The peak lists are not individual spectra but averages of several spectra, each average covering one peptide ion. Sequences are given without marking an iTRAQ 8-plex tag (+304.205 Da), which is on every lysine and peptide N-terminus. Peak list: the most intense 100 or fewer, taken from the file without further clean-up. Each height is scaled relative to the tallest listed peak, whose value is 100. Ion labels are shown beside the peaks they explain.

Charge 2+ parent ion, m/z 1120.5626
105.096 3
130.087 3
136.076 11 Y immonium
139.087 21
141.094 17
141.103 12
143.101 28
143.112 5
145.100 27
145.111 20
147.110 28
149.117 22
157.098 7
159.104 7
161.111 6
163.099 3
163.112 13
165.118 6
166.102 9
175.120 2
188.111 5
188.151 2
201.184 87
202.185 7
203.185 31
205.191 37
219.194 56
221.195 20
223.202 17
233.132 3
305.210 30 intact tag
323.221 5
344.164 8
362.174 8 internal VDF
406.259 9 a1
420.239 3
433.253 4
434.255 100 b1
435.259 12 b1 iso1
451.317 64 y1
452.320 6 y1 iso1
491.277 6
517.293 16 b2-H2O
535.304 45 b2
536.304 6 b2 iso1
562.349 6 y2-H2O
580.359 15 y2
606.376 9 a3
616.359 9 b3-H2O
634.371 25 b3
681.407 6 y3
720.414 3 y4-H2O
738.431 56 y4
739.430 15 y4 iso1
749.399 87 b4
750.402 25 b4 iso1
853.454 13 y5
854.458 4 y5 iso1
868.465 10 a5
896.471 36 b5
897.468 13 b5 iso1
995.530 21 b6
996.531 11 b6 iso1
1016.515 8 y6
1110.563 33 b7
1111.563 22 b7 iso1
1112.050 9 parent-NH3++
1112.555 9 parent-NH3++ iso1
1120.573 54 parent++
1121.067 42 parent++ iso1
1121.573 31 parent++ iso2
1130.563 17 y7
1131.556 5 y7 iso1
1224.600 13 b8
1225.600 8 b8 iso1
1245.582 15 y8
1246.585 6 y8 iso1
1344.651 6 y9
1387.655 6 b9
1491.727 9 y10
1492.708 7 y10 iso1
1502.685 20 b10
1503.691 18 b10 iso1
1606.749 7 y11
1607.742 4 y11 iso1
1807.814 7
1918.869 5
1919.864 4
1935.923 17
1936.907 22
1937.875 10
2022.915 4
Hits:
1. ETVDFVDNYDGTEK (0.99)
Mods: only the fixed ones; Cleavages seen: 13 of 13; Protein: DNA gyrase subunit A (gyrA, P0AES4); Residues: 141-154

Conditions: The sample under study is from Escherichia coli. Acquired with HCD fragmentation.